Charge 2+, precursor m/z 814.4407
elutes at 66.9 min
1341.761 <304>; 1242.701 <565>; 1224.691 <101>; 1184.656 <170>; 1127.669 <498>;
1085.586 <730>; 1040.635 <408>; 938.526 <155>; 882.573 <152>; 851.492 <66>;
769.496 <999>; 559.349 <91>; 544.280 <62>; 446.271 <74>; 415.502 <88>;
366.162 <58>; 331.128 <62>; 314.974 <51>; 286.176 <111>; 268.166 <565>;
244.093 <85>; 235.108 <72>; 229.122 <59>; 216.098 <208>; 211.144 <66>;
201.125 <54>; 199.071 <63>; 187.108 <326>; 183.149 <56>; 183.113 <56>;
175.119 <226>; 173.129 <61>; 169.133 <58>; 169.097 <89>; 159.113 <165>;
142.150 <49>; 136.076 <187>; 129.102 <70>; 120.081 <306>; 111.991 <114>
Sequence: ISNEVFSSLLYLSR - 90%
Chemical formula: C74H118N18O23
Intensity explained: 26%
Bond coverage: 6 of 13
Protein: Glutamyl-tRNA(Gln) amidotransferase subunit C (gatC, S5ZU57)
Measured neutral mass: 1626.867 Da
Peak identities: 175.119: y1, 851.492: y7, 938.526: y8, 1085.586: y9, 1184.656: y10, 201.125: b2, 183.113: b2-H2O, 173.129: a2, 120.081: immonium F, 136.076: immonium Y

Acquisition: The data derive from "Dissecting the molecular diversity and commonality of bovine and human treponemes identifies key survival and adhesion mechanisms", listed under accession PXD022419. Experimental condition: organism: Treponema pedis; material: cell pellet. Proteolytic enzyme: trypsin. Data were collected on Q Exactive.